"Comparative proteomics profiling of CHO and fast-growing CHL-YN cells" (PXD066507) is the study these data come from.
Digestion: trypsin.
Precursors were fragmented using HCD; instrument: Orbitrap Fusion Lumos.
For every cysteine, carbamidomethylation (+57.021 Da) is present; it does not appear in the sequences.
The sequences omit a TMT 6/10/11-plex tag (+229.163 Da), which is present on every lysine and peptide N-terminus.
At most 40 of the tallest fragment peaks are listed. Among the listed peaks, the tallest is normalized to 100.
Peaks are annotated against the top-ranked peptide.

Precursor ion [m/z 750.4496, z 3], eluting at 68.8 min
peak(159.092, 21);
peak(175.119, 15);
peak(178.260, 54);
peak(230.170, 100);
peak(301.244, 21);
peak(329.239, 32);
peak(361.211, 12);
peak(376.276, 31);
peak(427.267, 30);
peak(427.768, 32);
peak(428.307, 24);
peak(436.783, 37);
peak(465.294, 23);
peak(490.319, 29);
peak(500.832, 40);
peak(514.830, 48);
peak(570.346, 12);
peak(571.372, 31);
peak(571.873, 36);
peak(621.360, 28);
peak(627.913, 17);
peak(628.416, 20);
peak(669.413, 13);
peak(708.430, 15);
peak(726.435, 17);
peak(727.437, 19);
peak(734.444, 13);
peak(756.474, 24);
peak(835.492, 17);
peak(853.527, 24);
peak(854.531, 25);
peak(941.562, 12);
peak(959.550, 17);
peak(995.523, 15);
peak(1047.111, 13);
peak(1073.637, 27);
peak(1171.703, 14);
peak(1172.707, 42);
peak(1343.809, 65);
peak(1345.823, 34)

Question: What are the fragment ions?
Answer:
230.170,cleaved tag
376.276,y1
436.783,b4²⁺
465.294,b5²⁺
490.319,y2
514.830,b6²⁺
571.372,b7²⁺
571.873,b7²⁺ 13C
621.360,y3
627.913,b8²⁺
628.416,b8²⁺ 13C
734.444,y4
835.492,y5
995.523,y6

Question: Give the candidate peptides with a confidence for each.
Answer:
* GLKDGVILCTLMNK (confidence 99%)

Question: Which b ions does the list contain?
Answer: b4, b5, b6, b7 and b8.

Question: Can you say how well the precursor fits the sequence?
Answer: The computed m/z is 750.4491; the error is therefore +0.6 ppm.

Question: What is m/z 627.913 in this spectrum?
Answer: Identity of m/z 627.913: b8²⁺ - the first 8 residues (GLKDGVIL), charge 2+.

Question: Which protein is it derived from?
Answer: Calponin (H671_5g15061, A0A061HZQ6), residues 46 to 59 (shared; other genes: 2).